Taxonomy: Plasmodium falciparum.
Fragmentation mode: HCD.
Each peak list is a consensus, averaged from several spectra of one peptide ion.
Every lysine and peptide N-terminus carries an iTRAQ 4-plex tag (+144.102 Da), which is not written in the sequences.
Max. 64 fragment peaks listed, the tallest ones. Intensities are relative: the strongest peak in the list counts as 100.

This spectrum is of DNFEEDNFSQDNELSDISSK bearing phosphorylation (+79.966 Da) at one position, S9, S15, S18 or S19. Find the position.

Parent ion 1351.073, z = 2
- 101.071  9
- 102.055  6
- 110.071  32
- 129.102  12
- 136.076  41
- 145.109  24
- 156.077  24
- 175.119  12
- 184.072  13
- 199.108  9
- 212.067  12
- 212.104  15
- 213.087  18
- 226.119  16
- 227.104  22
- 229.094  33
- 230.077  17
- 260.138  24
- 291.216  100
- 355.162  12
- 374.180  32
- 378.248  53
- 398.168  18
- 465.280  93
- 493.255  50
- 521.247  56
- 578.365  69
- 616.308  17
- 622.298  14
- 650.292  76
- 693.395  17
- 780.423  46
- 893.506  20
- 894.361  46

y6 at 780.423 and y7 at 893.506: consistent with S9, not with S15. Supporting ion data: y3 at 465.280, y4 at 578.365 and y6 at 780.423. Fit: S9, not S18. Judged by y2 at 378.248, y3 at 465.280 and y4 at 578.365, the fit is to S9 and not to S19. The site turns out to be S9: DNFEEDNFS[Phospho]QDNELSDISSK.

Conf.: 99%
Matched peaks:
y1: 291.216
y3: 465.280
b4: 650.292
y4: 578.365
b3: 521.247
y2: 378.248
a3: 493.255
y6: 780.423
b6: 894.361
b2: 374.180
b1: 260.138
intact tag: 145.109
y7: 893.506
y5: 693.395
int(DN): 230.077
a4: 622.298
Imm-Q: 101.071
Imm-E: 102.055